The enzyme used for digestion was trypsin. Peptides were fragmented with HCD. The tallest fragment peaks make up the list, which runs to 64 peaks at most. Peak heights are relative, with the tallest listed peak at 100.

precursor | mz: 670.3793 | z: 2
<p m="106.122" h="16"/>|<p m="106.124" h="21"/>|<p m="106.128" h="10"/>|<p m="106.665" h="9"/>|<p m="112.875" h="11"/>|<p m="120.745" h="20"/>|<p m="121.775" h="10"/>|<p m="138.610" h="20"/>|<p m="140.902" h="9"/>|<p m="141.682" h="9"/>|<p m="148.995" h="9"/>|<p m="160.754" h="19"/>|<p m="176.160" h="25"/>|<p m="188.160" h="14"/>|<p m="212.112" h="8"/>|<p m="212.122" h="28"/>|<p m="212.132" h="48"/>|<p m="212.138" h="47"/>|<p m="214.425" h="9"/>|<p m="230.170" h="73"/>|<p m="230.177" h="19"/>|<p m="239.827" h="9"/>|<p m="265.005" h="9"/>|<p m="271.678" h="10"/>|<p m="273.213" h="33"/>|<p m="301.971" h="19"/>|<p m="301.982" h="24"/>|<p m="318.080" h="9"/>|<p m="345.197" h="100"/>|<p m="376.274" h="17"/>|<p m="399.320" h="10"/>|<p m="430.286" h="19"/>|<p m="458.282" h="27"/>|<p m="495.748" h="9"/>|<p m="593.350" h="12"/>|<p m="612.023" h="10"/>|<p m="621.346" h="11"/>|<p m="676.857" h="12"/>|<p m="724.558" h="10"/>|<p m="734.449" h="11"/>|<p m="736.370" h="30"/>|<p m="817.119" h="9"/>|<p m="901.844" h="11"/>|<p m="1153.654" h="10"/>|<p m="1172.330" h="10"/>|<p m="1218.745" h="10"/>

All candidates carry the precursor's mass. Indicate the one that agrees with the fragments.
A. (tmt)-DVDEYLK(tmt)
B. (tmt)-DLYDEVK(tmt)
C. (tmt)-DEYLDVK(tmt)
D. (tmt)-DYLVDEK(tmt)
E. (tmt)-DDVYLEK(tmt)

B ((tmt)-DLYDEVK(tmt)). Ion matches (b and y): 2 for A, 5 for B, 2 for C, 3 for D and 2 for E.

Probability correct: 0.90
Marked peaks: 230.17 [intact tag] | 345.20 [b1] | 376.27 [y1] | 430.29 [a2] | 458.28 [b2] | 593.35 [a3] | 621.35 [b3] | 736.37 [b4]